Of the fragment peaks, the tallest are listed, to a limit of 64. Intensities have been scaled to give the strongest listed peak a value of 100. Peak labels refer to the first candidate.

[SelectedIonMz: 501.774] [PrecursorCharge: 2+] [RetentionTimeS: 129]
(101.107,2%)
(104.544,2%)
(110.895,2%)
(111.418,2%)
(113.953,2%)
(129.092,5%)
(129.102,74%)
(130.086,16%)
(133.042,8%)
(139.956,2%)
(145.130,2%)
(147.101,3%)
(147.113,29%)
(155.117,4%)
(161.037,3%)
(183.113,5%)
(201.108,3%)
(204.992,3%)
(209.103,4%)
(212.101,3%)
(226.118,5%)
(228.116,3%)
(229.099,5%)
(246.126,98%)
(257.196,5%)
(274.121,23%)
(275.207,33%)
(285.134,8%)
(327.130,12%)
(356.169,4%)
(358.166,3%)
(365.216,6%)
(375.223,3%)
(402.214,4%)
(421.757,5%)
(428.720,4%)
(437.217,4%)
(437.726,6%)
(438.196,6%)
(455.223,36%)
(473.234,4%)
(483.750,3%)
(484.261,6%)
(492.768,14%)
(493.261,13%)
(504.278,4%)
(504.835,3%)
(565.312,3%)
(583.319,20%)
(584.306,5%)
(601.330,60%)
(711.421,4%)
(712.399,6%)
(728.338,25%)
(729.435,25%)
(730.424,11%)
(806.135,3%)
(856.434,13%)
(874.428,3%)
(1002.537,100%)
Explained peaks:
147.11	y1 +K
275.21	y2 +K
504.28	y4 +ND
601.33	y5 +P
365.22	y6 2+ +K
421.76	y7 2+ +I
274.12	b2 +C(+57.02)I
402.21	b3 +K
728.34	b6 +PND
856.43	b7 +K
428.72	b7 2+
129.10	y1-H2O
130.09	y1-NH3
257.20	y2-H2O
583.32	y5-H2O
584.31	y5-NH3
711.42	y6-H2O
712.40	y6-NH3
133.04	a1
246.13	a2
492.77	precursor-H2O 2+
493.26	precursor-NH3 2+
1002.54	precursor
212.10	internal PN
327.13	internal PND
455.22	internal KPND
101.11	imm(K)
Shortlist:
  C(+57.02)IKPNDKK - 99%
Modified residues: carbamidomethylation on C1; Formula: C42H75N13O13S; Intensity explained: 80%; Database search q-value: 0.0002; Measured neutral mass: 1001.533 Da

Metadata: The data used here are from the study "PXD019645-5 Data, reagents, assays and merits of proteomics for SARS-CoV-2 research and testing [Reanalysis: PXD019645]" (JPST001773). The proteins were cleaved with trypsin. Mass spectrometer: Orbitrap Fusion Lumos.